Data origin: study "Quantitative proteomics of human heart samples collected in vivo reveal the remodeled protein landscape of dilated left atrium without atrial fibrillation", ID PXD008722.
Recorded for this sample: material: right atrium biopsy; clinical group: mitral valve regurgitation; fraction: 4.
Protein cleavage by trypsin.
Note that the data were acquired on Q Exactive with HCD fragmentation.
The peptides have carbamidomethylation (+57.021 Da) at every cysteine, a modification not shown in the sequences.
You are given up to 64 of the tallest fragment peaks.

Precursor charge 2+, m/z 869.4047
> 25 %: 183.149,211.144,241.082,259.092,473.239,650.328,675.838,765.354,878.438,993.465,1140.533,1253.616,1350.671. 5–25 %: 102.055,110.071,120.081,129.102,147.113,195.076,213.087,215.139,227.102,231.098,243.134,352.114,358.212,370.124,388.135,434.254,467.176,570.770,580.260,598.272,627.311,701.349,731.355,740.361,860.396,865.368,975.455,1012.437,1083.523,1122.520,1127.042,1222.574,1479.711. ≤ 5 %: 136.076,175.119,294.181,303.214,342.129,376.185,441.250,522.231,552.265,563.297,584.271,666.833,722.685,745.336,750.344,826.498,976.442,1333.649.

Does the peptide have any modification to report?
No reportable modification.

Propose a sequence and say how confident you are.
EEEPLFDIDSEMRK, probability 0.99

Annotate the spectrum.
147.113: y_1, 303.214: y_2, 434.254: y_3, 563.297: y_4, 650.328: y_5, 765.354: y_6, 878.438: y_7, 993.465: y_8, 1140.533: y_9, 570.770: y_9++, 1253.616: y_10, 627.311: y_10++, 1350.671: y_11, 675.838: y_11++, 1479.711: y_12, 740.361: y_12++, 259.092: b_2, 388.135: b_3, 598.272: b_5, 745.336: b_6, 129.102: y_1-H2O, 975.455: y_8-H2O, 976.442: y_8-NH3, 1122.520: y_9-H2O, 1333.649: y_11-NH3, 666.833: y_11-H2O++, 731.355: y_12-H2O++, 241.082: b_2-H2O, 370.124: b_3-H2O, 467.176: b_4-H2O, 580.260: b_5-H2O, 102.055: a_1, 231.098: a_2, 860.396: prec-H2O++, 183.149: int(PL-CO), 211.144: int(PL), 227.102: int(EP), 358.212: int(PLF), 376.185: int(LFD), 473.239: int(PLFD), 701.349: int(PLFDID), 120.081: F immonium